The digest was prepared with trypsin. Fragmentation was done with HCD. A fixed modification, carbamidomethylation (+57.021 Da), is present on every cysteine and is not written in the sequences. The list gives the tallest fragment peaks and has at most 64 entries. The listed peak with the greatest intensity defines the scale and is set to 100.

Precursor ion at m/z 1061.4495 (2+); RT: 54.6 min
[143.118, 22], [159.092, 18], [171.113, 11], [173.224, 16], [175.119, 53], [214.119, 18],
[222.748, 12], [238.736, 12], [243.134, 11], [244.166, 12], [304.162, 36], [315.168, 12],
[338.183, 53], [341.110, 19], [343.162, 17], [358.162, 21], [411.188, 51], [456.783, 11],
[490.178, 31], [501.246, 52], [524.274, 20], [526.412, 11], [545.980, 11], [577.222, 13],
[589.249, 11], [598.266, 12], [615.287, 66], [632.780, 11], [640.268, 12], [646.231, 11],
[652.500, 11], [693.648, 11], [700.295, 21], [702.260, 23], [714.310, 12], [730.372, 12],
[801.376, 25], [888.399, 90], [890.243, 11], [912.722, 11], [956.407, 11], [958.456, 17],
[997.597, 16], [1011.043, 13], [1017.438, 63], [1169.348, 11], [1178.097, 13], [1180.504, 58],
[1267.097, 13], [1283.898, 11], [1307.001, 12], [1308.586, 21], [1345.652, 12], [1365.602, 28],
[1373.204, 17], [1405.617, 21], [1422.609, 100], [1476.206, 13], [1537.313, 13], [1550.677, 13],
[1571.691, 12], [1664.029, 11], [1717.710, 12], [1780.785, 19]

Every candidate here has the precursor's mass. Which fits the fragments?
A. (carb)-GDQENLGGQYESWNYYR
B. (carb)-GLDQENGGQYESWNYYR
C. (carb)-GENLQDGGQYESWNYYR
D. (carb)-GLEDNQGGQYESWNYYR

Answer: D

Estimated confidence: 99%
Fragment assignments: {"159.092": "immonium W", "175.119": "y(1)", "214.119": "b(2)", "243.134": "internal LE", "315.168": "a(3)", "338.183": "y(2)", "343.162": "b(3)", "358.162": "internal LED", "501.246": "y(3)", "598.266": "y(4)-17", "615.287": "y(4)", "700.295": "b(6)", "801.376": "y(5)", "888.399": "y(6)", "1017.438": "y(7)", "1180.504": "y(8)", "1308.586": "y(9)", "1365.602": "y(10)", "1422.609": "y(11)", "1550.677": "y(12)"}